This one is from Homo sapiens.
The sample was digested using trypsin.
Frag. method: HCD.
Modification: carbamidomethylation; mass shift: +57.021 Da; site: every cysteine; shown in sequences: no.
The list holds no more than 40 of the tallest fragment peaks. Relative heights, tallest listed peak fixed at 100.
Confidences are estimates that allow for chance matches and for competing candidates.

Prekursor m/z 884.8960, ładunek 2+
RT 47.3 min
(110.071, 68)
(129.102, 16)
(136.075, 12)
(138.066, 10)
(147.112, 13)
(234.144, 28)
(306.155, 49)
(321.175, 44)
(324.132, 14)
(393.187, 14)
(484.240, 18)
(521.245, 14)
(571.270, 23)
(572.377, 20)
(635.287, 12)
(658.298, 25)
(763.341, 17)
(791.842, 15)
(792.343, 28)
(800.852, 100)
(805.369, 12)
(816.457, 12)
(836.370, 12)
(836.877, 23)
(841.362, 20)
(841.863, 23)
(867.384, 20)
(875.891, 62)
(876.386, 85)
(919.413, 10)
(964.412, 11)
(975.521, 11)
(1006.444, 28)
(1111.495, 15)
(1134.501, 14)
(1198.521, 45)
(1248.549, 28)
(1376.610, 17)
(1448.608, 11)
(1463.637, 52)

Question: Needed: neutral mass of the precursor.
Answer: 1767.777 Da, the result of (m/z minus 1.00728) times 2.

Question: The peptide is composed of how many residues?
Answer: A total of 16 residues.

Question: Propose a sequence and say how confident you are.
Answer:
1) PAHSQNQSNFSSYSSK	almost certain

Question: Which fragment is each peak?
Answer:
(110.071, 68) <imm. H>
(129.102, 16) <y1-H2O>
(136.075, 12) <imm. Y>
(138.066, 10) <?>
(147.112, 13) <y1>
(234.144, 28) <y2>
(306.155, 49) <b3>
(321.175, 44) <y3>
(324.132, 14) <?>
(393.187, 14) <b4>
(484.240, 18) <y4>
(521.245, 14) <b5>
(571.270, 23) <y5>
(572.377, 20) <?>
(635.287, 12) <b6>
(658.298, 25) <y6>
(763.341, 17) <b7>
(791.842, 15) <y14-H2O^2>
(792.343, 28) <y14-NH3^2>
(800.852, 100) <y14^2>
(805.369, 12) <y7>
(816.457, 12) <?>
(836.370, 12) <y15^2>
(836.877, 23) <y15^2 13C>
(841.362, 20) <?>
(841.863, 23) <?>
(867.384, 20) <?>
(875.891, 62) <prec-H2O^2>
(876.386, 85) <prec-NH3^2>
(919.413, 10) <y8>
(964.412, 11) <b9>
(975.521, 11) <?>
(1006.444, 28) <y9>
(1111.495, 15) <b10>
(1134.501, 14) <y10>
(1198.521, 45) <b11>
(1248.549, 28) <y11>
(1376.610, 17) <y12>
(1448.608, 11) <b13>
(1463.637, 52) <y13>